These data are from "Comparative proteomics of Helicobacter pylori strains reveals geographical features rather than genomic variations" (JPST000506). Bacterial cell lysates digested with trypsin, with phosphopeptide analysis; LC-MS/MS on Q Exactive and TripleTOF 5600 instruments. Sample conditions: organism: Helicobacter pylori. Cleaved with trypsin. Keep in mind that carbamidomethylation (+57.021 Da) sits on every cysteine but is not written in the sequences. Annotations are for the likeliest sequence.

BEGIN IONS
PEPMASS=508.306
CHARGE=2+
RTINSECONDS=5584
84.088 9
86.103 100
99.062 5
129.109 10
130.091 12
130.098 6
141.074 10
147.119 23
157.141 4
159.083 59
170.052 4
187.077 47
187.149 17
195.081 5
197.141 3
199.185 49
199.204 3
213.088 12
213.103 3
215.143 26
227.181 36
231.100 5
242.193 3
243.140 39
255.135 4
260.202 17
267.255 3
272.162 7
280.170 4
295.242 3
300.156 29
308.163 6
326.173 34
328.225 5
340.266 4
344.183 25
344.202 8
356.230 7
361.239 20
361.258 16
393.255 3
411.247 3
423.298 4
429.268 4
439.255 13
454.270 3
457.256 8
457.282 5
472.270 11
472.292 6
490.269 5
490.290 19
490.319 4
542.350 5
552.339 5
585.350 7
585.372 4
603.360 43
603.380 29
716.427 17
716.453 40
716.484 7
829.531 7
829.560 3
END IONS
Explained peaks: b2 at 187.077; y6 at 716.453; internal-LET-H2O at 326.173; y5 at 603.380; b3 at 300.156; internal-LET at 344.183; y3 at 361.239; y4 at 490.290; y2 at 260.202; y1-NH3 at 130.091; y4-H2O at 472.270; y7 at 829.531; a3 at 272.162; y5-H2O at 585.350; internal-LIL at 340.266
Rank 1: DALILETLK, 0.99
Modified residues: none | Molecular formula: C46H82N10O15 | Monoisotopic mass: 1014.5961 Da | Matched intensity: 33% | Backbone bonds with an ion: 6 of 8 | Stretches of unproven order: D1-A2, L8-K9